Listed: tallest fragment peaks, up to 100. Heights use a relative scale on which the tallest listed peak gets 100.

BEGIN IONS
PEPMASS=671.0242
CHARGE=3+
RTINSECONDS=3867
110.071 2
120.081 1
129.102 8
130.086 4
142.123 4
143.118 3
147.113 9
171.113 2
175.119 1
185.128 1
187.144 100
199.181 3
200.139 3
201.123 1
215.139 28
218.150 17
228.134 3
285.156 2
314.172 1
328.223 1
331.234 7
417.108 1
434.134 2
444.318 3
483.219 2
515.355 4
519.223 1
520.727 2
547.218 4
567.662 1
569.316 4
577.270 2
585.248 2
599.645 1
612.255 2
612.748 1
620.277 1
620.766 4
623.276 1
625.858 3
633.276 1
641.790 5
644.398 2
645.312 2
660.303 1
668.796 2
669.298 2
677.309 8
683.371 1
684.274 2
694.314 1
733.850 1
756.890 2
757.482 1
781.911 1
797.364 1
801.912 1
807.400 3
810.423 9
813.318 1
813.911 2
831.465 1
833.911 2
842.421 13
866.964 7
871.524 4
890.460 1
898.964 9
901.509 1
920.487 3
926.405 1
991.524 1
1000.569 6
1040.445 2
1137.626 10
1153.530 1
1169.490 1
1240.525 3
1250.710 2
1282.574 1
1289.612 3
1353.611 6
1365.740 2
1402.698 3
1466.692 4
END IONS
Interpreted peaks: 147.11 y1+; 218.15 y2+; 331.23 y3+; 444.32 y4+; 515.36 y5+; 644.40 y6+; 757.48 y7+; 871.52 y8+; 1000.57 y9+; 1137.63 y10+; 569.32 y10++; 1250.71 y11+; 625.86 y11++; 1365.74 y12+; 683.37 y12++; 756.89 y13++; 813.91 y14++; 842.42 y15++; 898.96 y16++; 599.65 y16+++; 215.14 b2+; 328.22 b3+; 129.10 y1-H2O+; 130.09 y1-NH3+; 200.14 y2-H2O+; 201.12 y2-NH3+; 781.91 y14-CH4SO++; 810.42 y15-CH4SO++; 833.91 y15-NH3++; 866.96 y16-CH4SO++; 187.14 a2+; 143.12 internal-IG-CO; 171.11 internal-IG; 185.13 internal-AL; 228.13 internal-NL; 285.16 internal-IGN; 314.17 internal-LEA; 434.13 internal-GNM[+15.9949]D; 110.07 H immonium
Proposed sequence: TIIGNM[+15.9949]DIHENLEALIAK
Confidence: moderate
Alternatives: TIIGNM[+15.9949]DIHENLEALLAK, very low
The I/L forms fit the peaks equally well.
Neutral mass: 2010.051 Da

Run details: Proteins were proteolysed with trypsin. Mass spectrometer: Orbitrap Exploris 480. Fragmentation method: HCD.